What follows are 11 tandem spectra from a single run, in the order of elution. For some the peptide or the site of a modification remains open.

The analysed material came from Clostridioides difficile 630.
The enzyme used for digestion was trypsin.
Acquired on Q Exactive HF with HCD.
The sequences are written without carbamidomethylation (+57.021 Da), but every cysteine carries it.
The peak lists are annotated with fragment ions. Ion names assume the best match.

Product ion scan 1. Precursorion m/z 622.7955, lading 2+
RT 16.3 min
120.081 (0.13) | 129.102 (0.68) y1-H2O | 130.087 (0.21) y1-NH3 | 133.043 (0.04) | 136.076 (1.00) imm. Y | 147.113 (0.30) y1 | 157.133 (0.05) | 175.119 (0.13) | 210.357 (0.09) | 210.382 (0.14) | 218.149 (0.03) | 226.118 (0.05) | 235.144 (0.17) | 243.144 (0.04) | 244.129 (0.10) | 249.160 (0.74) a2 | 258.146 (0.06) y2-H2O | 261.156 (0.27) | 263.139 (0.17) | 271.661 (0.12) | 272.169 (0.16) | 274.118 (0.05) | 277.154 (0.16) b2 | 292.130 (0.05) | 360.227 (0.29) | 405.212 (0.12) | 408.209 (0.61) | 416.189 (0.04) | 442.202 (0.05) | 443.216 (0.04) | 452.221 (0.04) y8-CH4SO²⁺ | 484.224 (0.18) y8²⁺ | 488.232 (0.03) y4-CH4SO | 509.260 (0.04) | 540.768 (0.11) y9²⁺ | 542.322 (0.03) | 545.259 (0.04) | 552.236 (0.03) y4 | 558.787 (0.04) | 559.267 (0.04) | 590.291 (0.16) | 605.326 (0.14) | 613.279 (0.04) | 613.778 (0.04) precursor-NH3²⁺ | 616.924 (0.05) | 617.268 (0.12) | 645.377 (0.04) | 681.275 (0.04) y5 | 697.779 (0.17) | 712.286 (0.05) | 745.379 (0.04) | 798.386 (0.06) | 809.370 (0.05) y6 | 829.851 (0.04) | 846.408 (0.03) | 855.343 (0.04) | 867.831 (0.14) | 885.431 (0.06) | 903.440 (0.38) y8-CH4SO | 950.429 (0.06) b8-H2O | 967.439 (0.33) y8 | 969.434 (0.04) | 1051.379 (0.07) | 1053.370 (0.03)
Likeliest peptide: YLGTKEEM[Oxidation]EK with an M+1 precursor (99%)

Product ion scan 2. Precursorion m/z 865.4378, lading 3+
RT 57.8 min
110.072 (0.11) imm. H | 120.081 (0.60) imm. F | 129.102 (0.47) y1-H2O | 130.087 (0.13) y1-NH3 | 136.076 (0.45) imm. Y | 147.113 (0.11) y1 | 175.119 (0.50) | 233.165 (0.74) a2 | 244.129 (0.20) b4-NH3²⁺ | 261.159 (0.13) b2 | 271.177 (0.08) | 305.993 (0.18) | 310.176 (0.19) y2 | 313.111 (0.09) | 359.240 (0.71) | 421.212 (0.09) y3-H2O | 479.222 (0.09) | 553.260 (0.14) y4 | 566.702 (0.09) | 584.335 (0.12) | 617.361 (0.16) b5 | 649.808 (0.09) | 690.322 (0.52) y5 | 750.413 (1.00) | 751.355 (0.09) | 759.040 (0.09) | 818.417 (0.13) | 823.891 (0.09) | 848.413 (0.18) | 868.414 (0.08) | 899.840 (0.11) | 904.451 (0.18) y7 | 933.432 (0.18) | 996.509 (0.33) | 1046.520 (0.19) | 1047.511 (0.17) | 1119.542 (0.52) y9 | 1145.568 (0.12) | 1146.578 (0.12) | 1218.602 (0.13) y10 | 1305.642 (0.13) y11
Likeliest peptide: FIDKLNSLNNESVSQTIHNEYK with an M+1 precursor (85%)

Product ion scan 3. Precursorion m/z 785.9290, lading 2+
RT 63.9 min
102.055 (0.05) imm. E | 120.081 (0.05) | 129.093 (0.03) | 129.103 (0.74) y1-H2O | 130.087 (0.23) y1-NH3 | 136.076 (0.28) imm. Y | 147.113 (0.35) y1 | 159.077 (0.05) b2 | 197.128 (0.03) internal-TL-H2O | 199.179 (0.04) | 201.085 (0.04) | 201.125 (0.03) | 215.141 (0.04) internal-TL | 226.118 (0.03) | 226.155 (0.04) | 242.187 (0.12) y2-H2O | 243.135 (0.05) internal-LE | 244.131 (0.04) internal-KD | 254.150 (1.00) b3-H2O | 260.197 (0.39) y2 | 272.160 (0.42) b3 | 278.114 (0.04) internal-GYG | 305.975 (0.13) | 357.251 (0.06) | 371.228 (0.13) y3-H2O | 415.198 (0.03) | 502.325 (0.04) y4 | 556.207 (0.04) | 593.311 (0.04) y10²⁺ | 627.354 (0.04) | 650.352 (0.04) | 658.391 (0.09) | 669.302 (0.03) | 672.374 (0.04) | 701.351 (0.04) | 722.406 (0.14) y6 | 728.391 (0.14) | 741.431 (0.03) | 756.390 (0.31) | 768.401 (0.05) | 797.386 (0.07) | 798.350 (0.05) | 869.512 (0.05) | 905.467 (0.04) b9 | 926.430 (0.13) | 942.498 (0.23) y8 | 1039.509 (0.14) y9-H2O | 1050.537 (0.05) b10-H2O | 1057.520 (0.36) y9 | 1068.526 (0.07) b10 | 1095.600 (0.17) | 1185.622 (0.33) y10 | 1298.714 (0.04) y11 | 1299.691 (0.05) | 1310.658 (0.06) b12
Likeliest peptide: GTLIKDGYGYLEIK with an M+1 precursor (99%)

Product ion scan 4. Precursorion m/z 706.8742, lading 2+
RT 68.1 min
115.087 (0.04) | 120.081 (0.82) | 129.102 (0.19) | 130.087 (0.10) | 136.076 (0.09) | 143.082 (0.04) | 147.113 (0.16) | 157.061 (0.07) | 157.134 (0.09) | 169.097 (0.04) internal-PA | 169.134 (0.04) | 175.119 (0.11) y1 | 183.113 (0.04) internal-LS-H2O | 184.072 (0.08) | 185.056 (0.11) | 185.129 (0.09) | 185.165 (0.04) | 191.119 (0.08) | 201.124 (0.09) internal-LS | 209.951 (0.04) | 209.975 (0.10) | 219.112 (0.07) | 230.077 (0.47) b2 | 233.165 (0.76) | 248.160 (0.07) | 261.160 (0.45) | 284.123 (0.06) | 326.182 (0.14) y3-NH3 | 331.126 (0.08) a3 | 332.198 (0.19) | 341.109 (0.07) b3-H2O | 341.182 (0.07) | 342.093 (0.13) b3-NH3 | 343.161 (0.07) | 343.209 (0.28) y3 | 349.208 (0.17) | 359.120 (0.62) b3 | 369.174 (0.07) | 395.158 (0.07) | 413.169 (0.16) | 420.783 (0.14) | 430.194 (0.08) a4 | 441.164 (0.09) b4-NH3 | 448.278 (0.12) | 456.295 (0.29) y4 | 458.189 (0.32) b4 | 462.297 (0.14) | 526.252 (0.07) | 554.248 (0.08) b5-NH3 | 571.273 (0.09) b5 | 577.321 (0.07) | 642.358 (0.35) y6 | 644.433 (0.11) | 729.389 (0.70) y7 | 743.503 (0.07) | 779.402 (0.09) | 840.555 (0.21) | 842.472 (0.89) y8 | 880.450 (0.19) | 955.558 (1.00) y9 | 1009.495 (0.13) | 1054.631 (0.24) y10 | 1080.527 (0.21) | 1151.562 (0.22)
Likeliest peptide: NN[Deamidated]EVILSGEIPAR (90%); alternatively N[Deamidated]NEVILSGEIPAR (5%)
These differ only in where the modification sits.

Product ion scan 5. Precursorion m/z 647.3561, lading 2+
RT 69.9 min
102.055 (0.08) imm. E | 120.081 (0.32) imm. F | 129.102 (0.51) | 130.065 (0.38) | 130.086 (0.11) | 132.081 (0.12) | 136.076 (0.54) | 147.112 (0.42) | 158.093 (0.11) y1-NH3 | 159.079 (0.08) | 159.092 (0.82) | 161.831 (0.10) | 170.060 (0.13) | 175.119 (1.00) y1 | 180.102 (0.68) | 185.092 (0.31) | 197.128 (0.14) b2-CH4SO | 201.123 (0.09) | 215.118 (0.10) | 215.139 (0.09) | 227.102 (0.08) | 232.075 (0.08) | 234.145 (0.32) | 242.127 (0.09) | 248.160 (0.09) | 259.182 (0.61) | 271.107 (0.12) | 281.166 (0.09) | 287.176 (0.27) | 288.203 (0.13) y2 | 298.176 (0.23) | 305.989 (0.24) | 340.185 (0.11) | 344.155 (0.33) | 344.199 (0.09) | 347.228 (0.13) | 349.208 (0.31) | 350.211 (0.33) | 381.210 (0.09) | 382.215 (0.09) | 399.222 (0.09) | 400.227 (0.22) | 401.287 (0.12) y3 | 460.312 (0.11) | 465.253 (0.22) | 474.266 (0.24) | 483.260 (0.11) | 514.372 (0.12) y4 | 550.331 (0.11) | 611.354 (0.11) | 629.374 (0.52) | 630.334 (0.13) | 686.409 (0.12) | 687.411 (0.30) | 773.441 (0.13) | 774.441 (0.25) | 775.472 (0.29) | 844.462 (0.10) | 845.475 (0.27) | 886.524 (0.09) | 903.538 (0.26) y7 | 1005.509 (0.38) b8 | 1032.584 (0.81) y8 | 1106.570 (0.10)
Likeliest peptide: IM[Oxidation]EQNFIIIR with an M+1 precursor (99%)

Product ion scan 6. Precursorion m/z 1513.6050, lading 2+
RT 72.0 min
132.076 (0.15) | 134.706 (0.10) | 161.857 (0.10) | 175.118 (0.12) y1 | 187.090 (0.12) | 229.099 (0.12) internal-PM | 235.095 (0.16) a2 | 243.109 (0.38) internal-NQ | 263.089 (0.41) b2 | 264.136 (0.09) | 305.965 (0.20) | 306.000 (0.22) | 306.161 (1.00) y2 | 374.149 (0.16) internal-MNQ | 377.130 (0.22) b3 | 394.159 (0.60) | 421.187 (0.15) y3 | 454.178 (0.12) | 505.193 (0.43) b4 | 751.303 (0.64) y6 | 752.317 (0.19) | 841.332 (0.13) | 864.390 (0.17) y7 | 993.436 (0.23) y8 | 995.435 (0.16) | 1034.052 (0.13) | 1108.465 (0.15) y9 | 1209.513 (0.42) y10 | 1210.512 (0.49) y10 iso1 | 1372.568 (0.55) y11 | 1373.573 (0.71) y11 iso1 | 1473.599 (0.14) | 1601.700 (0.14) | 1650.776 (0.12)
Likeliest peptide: MMNQPMSTMNEEEVYTDEINSEDMR with an M+2 precursor (90%); alternatively MMNQPMSTMN[Deamidated]EEEVYTDEINSEDMR with an M+1 precursor (10%)
The extra dalton could be deamidation or an isotope peak.

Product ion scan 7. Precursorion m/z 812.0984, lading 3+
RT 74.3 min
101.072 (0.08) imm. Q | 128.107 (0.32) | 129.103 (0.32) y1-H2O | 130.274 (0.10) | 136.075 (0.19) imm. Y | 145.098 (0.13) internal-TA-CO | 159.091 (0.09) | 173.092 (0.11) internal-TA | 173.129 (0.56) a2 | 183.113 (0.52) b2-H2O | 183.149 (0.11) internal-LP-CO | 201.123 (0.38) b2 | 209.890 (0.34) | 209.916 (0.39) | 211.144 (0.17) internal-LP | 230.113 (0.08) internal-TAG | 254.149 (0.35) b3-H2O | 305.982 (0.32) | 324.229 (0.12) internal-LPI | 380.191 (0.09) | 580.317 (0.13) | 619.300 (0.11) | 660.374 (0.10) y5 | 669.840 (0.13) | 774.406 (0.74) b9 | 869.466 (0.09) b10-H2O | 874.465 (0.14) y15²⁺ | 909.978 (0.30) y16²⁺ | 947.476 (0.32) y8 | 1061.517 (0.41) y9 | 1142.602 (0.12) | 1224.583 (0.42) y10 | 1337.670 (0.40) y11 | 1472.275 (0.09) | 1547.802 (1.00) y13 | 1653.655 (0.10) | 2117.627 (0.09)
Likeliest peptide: VTAGSSLASLPILYNGTEEQKQK (90%)

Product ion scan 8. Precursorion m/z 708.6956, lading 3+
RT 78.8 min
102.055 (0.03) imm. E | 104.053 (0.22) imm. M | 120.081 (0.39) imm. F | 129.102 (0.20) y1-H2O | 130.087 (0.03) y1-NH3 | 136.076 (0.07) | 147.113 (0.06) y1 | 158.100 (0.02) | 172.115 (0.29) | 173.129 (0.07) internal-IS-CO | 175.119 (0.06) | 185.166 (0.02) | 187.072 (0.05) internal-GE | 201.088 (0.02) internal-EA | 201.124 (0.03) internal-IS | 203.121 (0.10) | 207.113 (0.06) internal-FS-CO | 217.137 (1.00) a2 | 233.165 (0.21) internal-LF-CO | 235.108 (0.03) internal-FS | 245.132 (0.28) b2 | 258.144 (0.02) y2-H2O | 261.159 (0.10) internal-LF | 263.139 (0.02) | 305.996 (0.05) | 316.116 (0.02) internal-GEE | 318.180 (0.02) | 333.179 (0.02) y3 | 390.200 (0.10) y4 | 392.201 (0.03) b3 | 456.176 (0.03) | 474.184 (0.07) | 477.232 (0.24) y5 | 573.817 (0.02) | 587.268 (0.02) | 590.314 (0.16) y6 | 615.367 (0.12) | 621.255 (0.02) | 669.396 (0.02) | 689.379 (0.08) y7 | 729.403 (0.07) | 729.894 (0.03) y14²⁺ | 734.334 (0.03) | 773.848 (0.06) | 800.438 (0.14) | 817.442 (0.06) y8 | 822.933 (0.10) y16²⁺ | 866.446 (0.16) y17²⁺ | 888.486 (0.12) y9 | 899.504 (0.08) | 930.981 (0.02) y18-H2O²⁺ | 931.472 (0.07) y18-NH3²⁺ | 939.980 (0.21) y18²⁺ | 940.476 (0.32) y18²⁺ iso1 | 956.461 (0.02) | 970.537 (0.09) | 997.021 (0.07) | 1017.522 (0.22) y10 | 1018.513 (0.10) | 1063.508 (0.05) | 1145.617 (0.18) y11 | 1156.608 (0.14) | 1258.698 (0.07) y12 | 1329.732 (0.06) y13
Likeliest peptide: MLFSGEEALKEAQVISGGEK with an M+1 precursor (99%)

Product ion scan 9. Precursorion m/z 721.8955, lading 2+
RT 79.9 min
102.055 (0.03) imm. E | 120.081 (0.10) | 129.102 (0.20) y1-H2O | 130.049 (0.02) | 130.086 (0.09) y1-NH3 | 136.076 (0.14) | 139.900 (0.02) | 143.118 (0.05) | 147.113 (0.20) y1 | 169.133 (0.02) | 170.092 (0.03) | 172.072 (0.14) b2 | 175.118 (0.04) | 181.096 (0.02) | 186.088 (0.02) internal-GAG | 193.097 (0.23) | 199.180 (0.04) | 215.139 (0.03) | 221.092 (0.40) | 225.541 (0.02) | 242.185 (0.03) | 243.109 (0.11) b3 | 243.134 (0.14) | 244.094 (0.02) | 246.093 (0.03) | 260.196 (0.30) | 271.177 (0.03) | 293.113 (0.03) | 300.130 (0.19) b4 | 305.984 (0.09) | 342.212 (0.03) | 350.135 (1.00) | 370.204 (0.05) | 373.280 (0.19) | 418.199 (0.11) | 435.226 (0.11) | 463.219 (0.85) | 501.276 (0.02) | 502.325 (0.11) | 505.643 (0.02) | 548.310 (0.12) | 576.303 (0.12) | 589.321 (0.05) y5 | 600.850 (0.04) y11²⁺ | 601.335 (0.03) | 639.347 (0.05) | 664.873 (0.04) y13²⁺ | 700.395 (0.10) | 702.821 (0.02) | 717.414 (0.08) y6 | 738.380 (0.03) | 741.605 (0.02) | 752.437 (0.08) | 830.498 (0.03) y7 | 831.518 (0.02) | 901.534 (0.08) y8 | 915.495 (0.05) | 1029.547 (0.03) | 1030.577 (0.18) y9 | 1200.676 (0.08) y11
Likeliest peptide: [Carbamyl]-AGAGIEALKAELEK (75%); alternatively [Carbamyl]-AGAGIEALKAEELK (5%)
The order of two neighbouring residues is in doubt.

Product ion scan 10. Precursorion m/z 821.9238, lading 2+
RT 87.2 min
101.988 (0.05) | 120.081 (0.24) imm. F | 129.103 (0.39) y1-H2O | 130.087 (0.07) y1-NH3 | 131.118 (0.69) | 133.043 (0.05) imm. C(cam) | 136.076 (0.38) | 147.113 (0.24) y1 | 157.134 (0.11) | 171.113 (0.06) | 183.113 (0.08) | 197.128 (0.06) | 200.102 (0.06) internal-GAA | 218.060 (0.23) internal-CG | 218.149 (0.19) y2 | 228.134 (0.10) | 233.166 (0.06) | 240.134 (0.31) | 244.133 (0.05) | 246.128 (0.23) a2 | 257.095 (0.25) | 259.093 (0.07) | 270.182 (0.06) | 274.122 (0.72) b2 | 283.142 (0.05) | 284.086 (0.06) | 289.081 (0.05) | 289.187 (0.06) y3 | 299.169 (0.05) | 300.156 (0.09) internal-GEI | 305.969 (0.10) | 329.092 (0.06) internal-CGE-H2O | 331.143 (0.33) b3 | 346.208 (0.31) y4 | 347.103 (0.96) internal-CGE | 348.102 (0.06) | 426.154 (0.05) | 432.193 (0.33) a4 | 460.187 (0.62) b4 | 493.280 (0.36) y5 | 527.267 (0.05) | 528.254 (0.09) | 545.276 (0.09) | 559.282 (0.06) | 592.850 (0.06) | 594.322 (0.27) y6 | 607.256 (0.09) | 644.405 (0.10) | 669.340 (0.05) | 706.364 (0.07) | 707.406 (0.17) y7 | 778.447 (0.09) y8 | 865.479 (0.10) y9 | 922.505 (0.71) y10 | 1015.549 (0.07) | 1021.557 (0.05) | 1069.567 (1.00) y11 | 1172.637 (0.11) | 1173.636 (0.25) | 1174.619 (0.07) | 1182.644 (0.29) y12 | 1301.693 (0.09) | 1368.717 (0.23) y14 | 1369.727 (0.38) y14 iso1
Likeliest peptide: LCGEIFGSALTFGAAK with an M+1 precursor (99%)

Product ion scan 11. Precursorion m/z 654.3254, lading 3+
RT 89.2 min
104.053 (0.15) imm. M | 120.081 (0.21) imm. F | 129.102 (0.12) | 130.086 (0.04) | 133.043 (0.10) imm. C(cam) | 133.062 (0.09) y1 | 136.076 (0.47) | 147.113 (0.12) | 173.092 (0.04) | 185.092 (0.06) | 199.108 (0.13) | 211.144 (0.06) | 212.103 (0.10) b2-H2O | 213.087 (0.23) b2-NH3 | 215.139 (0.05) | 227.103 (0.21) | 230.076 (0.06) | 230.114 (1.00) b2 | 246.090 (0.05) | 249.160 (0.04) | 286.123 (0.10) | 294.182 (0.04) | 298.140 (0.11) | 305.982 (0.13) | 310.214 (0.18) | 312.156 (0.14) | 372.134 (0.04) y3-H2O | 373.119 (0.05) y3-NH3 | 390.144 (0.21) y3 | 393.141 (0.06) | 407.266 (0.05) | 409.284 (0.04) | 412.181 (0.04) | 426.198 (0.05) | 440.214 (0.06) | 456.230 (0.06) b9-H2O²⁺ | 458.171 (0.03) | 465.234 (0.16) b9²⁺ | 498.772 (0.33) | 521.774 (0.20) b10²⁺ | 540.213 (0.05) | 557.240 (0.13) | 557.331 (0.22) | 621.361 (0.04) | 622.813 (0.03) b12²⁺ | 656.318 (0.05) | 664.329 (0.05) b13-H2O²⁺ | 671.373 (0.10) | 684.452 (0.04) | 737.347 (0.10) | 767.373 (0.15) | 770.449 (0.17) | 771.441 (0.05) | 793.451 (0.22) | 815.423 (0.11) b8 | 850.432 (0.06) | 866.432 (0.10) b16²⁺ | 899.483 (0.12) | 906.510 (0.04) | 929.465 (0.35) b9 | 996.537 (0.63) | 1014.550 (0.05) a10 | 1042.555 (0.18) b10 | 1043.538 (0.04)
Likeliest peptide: QTRPAFGGNIMATIICPN (90%)